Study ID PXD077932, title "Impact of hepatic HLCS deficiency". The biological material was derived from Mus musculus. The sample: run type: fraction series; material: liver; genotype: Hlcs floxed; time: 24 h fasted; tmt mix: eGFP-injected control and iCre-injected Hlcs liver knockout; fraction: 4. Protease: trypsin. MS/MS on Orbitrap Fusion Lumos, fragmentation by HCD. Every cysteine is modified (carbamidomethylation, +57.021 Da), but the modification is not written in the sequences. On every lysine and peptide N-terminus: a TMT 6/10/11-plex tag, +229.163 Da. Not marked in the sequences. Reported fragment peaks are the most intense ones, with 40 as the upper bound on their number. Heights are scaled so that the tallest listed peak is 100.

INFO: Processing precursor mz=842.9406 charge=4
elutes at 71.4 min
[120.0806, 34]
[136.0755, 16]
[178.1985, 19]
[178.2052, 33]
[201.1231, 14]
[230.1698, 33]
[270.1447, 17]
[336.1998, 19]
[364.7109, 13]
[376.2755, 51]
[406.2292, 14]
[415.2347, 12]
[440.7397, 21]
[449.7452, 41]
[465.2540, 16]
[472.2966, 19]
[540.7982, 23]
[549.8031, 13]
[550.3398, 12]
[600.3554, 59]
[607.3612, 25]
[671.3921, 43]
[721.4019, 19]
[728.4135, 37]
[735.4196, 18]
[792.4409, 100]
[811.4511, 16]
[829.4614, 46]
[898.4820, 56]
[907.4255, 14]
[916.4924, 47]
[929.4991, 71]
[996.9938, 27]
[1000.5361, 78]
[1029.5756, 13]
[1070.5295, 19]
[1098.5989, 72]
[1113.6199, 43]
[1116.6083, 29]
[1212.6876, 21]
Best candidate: ELQAGTSLSLFGDSYETQVIAHGQGSSK, firm
PTMs: only the fixed ones
Share of listed intensity explained: 81%
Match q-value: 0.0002
Protein match: 3-hydroxyanthranilate 3,4-dioxygenase (Haao, Q78JT3)
Protein positions: 193-220
Species: Mus musculus
Neutral mass: 3367.733 Da
Peak labels: 120.08: imm F | 136.08: imm Y | 201.12: int(SL) | 230.17: tag ion | 376.28: y1 | 465.25: y7 2+ | 472.30: b2 | 550.34: y3 | 600.36: b3 | 607.36: y4 | 671.39: b4 | 721.40: y12 2+ | 728.41: b5 | 735.42: y5 | 792.44: y6 | 811.45: b6-H2O | 829.46: b6 | 898.48: b7-H2O | 916.49: b7 | 929.50: y7 | 996.99: y17 2+ | 1000.54: y8 | 1029.58: b8 | 1070.53: y18 2+ | 1098.60: b9-H2O | 1113.62: y9 | 1116.61: b9 | 1212.69: y10